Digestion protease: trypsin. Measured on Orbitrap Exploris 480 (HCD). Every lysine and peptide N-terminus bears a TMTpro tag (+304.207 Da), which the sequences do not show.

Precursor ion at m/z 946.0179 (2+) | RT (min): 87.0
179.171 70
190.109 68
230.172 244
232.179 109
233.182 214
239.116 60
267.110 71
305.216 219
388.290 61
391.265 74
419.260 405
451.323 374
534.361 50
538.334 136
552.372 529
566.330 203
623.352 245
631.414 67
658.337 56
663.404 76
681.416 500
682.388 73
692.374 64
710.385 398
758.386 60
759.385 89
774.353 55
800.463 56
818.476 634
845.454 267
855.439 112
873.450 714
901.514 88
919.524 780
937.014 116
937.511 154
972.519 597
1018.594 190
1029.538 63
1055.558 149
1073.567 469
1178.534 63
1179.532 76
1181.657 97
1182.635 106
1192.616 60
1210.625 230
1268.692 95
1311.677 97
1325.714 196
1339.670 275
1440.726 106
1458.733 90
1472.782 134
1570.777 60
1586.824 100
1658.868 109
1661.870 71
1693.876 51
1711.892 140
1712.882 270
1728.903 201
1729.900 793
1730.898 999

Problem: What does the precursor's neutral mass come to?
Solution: It comes to 1890.021 Da, via (m/z − 1.00728) × 2.

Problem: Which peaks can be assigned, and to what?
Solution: int. TH at 239.116 | int. HE at 267.110 | intact tag at 305.216 | a1 at 391.265 | b1 at 419.260 | y1 at 451.323 | y2-H2O at 534.361 | a2 at 538.334 | y2 at 552.372 | b2 at 566.330 | b3 at 623.352 | y3-H2O at 663.404 | y3 at 681.416 | a4 at 682.388 | b4-H2O at 692.374 | b4 at 710.385 | y4-H2O at 800.463 | y4 at 818.476 | a5 at 845.454 | b5-H2O at 855.439 | b5 at 873.450 | y5-H2O at 901.514 | y5 at 919.524 | precursor-H2O^2 at 937.014 | precursor-NH3^2 at 937.511 | b6 at 972.519 | y6 at 1018.594 | b7-H2O at 1055.558 | b7 at 1073.567 | y7 at 1181.657 | a8 at 1182.635 | b8-H2O at 1192.616 | b8 at 1210.625 | y8 at 1268.692 | a9 at 1311.677 | y9 at 1325.714 | b9 at 1339.670 | b10 at 1440.726 | y10 at 1472.782

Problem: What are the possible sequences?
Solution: NFGSYVTHETK (high, 99%)

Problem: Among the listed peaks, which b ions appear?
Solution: b1, b2, b3, b4, b5, b6, b7, b8, b9 and b10.

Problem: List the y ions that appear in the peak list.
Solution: y1, y2, y3, y4, y5, y6, y7, y8, y9 and y10.

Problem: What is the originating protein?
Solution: Dynein light chain 1, cytoplasmic (Dynll1, P63168), residues 61 to 71 (shared; other genes: 1).

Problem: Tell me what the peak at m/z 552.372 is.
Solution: The signal at m/z 552.372 is annotated y2: the last 2 residues (TK), charge 1+.